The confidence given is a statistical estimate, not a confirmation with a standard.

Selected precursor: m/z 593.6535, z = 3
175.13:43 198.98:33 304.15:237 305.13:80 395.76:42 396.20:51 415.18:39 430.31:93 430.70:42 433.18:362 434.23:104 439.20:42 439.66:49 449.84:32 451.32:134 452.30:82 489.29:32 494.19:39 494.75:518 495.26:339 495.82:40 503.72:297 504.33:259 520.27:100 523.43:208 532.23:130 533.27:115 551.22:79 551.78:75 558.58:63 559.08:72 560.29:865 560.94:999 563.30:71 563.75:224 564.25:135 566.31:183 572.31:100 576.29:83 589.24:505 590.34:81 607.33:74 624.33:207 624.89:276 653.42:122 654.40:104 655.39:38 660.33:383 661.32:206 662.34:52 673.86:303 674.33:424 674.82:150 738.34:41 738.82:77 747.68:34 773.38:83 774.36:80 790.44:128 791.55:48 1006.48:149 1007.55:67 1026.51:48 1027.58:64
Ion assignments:
- y1, 175.13
- y2, 304.15
- y3, 433.18
- y4, 532.23
- y5, 589.24
- y6, 660.33
- y7, 773.38
- y9^2, 495.26
- b2, 489.29
- b5, 790.44
- b7, 1006.48
- b7^2, 503.72
- b10^2, 624.33
- b11^2, 674.33
- b12^2, 738.34
- y3-H2O, 415.18
- b7-H2O^2, 494.75
- b3-H2O or y5-NH3, 572.31
- y3 13C, 434.23
- b5 13C, 791.55
- b7 13C, 1007.55
Sequence: [TMTpro]-IATAESELAGVEER [0.99]
Mods: a TMTpro tag on the N-terminus | Backbone bonds with an ion: 9 of 13 | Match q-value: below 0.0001 | Stretches of unproven order: I1-A2, T3-E5, S6-E7

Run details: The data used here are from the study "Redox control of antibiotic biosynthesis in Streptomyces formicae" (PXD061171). The sample was obtained from Streptomyces formicae. The proteins had been digested by trypsin. For these measurements the instrument was Orbitrap Eclipse and fragmentation was done by CID. Fragment tolerance: 0.5 m/z.